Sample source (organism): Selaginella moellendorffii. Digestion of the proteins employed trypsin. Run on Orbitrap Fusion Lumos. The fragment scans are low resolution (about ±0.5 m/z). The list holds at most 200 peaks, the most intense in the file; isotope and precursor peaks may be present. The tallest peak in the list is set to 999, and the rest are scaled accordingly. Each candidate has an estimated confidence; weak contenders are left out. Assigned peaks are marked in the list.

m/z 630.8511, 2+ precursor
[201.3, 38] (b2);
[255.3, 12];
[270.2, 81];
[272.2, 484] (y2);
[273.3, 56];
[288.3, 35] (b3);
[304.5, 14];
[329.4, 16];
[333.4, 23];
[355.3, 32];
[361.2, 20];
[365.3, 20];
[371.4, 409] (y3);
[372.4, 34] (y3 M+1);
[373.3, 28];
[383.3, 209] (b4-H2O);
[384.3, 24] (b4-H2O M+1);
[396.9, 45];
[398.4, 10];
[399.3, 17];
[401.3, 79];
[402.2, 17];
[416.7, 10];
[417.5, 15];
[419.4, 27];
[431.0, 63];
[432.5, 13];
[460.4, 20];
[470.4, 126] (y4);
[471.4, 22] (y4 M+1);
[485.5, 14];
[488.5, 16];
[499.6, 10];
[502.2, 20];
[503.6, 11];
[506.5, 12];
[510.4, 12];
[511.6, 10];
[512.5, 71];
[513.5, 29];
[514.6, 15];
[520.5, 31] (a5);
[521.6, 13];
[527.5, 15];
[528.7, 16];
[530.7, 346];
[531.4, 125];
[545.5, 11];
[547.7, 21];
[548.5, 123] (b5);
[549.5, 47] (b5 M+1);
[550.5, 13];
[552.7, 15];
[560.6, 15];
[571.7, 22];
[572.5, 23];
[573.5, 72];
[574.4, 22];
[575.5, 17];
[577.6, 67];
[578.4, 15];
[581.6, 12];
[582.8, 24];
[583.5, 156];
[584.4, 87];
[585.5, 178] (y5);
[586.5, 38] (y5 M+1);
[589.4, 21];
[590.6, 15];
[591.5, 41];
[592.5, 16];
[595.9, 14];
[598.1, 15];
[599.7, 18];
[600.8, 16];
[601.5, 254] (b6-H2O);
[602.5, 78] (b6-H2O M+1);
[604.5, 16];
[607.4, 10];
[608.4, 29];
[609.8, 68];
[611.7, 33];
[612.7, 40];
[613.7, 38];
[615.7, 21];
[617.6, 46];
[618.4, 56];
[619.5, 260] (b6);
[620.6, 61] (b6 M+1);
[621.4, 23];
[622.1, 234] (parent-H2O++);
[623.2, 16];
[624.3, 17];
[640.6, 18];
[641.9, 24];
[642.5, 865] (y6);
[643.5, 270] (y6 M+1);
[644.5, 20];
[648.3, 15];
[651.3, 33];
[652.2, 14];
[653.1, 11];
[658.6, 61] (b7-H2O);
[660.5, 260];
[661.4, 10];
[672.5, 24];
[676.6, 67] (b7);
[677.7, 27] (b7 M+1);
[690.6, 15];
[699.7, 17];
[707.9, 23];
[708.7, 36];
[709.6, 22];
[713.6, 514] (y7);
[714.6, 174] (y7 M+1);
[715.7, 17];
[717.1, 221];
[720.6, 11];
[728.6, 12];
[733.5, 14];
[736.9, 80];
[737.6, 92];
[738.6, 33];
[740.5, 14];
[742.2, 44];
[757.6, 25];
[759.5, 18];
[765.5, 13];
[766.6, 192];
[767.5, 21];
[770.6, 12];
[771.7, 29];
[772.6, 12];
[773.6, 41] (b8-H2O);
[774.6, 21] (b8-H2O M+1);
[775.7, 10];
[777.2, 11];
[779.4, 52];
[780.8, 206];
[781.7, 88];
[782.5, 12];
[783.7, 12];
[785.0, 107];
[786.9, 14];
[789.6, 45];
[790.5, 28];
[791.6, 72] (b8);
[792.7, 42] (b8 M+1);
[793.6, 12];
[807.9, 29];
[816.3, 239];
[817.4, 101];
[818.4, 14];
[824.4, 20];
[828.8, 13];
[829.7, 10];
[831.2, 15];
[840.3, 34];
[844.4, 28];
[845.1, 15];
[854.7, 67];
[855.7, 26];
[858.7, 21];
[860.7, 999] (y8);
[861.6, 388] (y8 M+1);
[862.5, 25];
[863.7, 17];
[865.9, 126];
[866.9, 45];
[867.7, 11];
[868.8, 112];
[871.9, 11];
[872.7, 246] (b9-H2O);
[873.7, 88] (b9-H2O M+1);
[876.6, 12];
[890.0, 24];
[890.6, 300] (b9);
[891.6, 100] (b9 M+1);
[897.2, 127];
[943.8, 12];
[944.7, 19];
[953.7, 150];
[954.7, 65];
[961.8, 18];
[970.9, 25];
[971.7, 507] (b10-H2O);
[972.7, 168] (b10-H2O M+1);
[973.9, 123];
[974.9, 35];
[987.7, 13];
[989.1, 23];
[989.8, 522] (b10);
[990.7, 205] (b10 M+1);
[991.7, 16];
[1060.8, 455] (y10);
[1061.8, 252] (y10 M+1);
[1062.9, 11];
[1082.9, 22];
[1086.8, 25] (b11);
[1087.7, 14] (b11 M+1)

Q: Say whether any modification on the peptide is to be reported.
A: None.

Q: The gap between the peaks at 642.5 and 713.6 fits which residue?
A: The observed gap, 71.1, agrees with the residue mass of alanine (A), 71.0.

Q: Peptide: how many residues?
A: The peptide is 12 residues long.

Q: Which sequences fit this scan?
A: SISIFAGDVVPR
Chance of being right: 99%
Lower-ranked matches: nothing close